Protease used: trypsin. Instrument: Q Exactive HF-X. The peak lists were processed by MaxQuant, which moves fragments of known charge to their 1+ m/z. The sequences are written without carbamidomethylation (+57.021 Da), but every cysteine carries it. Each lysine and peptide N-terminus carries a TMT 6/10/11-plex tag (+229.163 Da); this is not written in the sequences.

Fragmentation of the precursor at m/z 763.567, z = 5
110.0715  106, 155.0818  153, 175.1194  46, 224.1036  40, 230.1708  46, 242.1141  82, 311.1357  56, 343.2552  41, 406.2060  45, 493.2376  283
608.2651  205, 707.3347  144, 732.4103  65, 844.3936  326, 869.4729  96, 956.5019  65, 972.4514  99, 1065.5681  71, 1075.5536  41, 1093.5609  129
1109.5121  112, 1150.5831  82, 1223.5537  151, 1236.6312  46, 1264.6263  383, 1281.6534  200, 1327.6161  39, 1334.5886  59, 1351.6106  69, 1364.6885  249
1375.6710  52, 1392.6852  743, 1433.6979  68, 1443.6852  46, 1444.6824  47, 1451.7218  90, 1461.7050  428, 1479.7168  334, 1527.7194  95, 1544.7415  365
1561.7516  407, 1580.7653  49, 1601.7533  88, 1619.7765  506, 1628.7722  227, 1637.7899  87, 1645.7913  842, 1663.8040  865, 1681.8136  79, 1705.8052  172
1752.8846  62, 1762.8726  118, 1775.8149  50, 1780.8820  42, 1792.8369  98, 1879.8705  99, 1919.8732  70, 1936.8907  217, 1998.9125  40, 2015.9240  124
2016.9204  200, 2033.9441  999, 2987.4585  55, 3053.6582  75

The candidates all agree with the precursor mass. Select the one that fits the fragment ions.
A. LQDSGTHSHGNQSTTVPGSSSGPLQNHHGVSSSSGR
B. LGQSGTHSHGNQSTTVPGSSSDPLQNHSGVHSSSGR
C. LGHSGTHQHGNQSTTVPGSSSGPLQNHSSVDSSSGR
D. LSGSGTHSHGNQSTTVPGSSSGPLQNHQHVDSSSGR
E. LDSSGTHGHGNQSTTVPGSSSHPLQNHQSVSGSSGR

Best fit: D
Tally of matched b and y ions: 5 for A, 5 for B, 7 for C, 28 for D and 3 for E.

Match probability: 0.99
Annotation:
2033.9441	y20
1663.8040	b15-H2O
1392.6852	b12
1461.7050	b13-H2O
1561.7516	y14
1264.6263	b11
1479.7168	b13
844.3936	y8
493.2376	y5
1364.6885	a12
1936.8907	y19
608.2651	y6
2016.9204	y20-NH3
1705.8052	y16
155.0818	internal-PG
1223.5537	y11
707.3347	y7
1093.5609	b9
2015.9240	y20-H2O
1762.8726	b16-H2O
1109.5121	y10
110.0715	immonium H
972.4514	y9
1879.8705	y18
1792.8369	y17
869.4729	b7
1451.7218	a13
1601.7533	y15-NH3
242.1141	internal-PGS
1150.5831	b10
1681.8136	b15
1065.5681	a9
1919.8732	y19-NH3
1351.6106	y12
956.5019	b8
732.4103	b6
1752.8846	a16
1334.5886	y12-NH3
1375.6710	b12-NH3
1775.8149	y17-NH3
1580.7653	b14
230.1708	cleaved tag
1236.6312	a11
175.1194	y1
406.2060	y4
1780.8820	b16
1075.5536	b9-H2O
343.2552	b1
224.1036	internal-PGS-H2O